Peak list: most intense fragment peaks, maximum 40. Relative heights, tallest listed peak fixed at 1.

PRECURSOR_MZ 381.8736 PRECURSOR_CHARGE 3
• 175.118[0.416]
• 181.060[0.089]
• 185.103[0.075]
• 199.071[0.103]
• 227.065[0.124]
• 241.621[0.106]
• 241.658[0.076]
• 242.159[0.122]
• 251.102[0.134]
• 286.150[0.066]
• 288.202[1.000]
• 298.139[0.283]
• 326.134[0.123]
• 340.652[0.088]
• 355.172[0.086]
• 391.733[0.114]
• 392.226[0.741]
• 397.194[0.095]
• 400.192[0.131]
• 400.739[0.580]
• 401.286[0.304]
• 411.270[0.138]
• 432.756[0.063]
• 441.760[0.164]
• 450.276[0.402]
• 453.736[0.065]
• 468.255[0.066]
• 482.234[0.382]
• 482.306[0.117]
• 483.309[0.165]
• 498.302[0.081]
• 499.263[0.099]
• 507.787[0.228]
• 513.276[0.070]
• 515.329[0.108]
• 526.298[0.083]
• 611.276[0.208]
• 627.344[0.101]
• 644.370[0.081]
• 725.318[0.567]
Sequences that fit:
- EDVRENIIR	99%
Precursor error: -4.7 ppm; Cleavages seen: 8 of 8; Protein: Cadherin-8 (CDH8, P55286); Protein positions: 658-666; Species: Homo sapiens; Observed mass: 1142.599 Da; Order not shown by the fragments: none
Ions assigned: {"288.202": "y2", "392.226": "y6-NH3^2", "400.739": "y6^2", "725.318": "b6-H2O", "175.118": "y1", "450.276": "y7^2", "482.234": "b4-H2O", "401.286": "y3", "507.787": "y8^2", "611.276": "b5-H2O", "441.760": "y7-NH3^2", "400.192": "internal REN", "227.065": "b2-H2O", "326.134": "b3-H2O", "391.733": "y6-H2O^2", "515.329": "y4", "241.621": "b4-H2O^2", "627.344": "y5-NH3", "499.263": "internal VREN", "498.302": "y4-NH3", "644.370": "y5", "513.276": "internal RENI", "286.150": "internal RE"}

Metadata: The sample originates from Homo sapiens. Fragmentation by HCD.